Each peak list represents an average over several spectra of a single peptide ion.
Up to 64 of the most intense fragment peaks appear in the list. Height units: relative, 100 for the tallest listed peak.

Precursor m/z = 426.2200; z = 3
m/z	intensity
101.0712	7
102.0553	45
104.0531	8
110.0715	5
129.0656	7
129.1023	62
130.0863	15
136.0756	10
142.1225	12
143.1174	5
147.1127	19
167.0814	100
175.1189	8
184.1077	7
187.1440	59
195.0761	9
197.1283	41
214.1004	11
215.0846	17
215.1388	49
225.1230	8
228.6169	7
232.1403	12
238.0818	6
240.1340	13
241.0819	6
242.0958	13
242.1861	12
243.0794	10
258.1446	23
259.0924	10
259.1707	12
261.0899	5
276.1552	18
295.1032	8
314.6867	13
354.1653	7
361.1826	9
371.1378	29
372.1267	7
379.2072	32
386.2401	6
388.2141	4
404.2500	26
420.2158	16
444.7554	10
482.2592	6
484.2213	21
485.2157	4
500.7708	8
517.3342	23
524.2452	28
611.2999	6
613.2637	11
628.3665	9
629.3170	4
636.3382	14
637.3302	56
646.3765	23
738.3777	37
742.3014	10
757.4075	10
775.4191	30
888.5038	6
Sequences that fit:
- QMEIEELKEK (prob. 99%)
Calculated mass: 1275.6381 Da
Cleavages seen: 7 of 9
Order not shown by the fragments: Q1-E3
Fragment ions: 129.1023: y1-H2O | 102.0553: imm. E | 379.2072: y6-H2O^2 | 775.4191: y6 | 371.1378: b3-H2O | 404.2500: y3 | 517.3342: y4 | 646.3765: y5 | 258.1446: y2-H2O | 484.2213: b4-H2O | 147.1127: y1 | 276.1552: y2 | 420.2158: precursor-H2O^3 | 130.0863: y1-NH3 | 242.0958: b2-H2O | 314.6867: y5-H2O^2 | 259.1707: y4^2 | 613.2637: b5-H2O | 444.7554: y7^2 | 757.4075: y6-H2O | 742.3014: b6-H2O | 243.0794: b2-NH3 | 628.3665: y5-H2O | 104.0531: imm. M | 101.0712: a1 | 386.2401: y3-H2O | 888.5038: y7 | 388.2141: y6^2

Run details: The specimen is from Escherichia coli. Fragmentation by HCD.